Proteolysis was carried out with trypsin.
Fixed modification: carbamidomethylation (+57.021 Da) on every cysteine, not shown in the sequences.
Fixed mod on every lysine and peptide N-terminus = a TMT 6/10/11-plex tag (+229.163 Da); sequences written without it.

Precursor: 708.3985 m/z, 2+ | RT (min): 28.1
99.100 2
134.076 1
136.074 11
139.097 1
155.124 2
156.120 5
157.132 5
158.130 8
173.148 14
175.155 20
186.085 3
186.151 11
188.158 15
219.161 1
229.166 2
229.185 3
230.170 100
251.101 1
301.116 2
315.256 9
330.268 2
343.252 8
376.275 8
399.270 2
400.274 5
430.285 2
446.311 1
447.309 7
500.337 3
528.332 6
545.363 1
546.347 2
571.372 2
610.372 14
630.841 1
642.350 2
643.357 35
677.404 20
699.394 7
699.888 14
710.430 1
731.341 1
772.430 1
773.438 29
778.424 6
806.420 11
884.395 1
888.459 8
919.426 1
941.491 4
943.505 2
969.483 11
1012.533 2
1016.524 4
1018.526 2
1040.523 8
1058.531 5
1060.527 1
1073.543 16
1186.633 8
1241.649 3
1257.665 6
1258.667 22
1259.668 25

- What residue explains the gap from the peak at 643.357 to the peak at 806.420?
  Spacing 163.063 -> tyrosine (Y), residue mass 163.063.

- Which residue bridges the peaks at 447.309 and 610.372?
  The gap equals 163.063 and corresponds to tyrosine (Y), which has a residue mass of 163.063.

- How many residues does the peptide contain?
  Number of residues: 8.

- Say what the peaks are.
  m/z 376.275: y1
m/z 447.309: y2
m/z 610.372: y3
m/z 773.438: y4
m/z 888.459: y5
m/z 1016.524: y6
m/z 1073.543: y7
m/z 343.252: b1
m/z 400.274: b2
m/z 528.332: b3
m/z 643.357: b4
m/z 806.420: b5
m/z 969.483: b6
m/z 1040.523: b7
m/z 430.285: y2-NH3
m/z 315.256: a1
m/z 500.337: a3
m/z 778.424: a5
m/z 941.491: a6
m/z 699.394: parent-H2O++
m/z 699.888: parent-NH3++
m/z 136.074: Y immonium
m/z 230.170: tag ion

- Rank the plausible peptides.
  LGQDYYAK (confidence 0.99)

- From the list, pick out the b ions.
  b1, b2, b3, b4, b5, b6 and b7.

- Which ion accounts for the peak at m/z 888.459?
  m/z 888.459 corresponds to y5, i.e. the last 5 residues (DYYAK), charge 1+.